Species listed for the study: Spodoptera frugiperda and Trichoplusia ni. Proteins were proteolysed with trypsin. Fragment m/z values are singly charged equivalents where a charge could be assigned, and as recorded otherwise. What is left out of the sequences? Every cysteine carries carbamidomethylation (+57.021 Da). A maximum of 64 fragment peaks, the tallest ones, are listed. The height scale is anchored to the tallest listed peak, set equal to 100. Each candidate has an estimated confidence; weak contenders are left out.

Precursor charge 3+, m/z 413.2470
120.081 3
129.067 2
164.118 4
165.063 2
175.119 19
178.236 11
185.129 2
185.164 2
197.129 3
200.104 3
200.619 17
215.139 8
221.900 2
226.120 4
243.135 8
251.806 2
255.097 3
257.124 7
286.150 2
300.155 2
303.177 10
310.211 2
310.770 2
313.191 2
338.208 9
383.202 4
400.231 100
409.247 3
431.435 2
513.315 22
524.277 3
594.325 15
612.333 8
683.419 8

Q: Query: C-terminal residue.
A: Arginine [R].

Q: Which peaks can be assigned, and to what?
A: 175.119 is y1 +R | 303.177 is y2 +Q | 400.231 is y3 +P | 200.619 is y3++ | 513.315 is y4 +L | 683.419 is y6 +GL | 243.135 is b2 +EL | 612.333 is b6 | 286.150 is y2-NH3 | 383.202 is y3-NH3 | 338.208 is b3-H2O | 409.247 is b4-H2O | 594.325 is b6-H2O | 215.139 is a2 | 185.129 is int. LA | 200.104 is int. AQ | 226.120 is int. PQ | 257.124 is int. AQG

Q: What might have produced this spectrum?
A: ELLAQGLLPQR
Probability: 99%

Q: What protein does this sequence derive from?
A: Eukaryotic translation initiation factor 3 subunit C (LOC118274724, A0A2H1V5U3, Spodoptera frugiperda), residues 608 to 618; number of other genes with the same peptide: 1.

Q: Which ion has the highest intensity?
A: You are looking at y3 at m/z 400.231, which corresponds to the last 3 residues (PQR), charge 1+.

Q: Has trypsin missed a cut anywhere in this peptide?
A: No site was missed.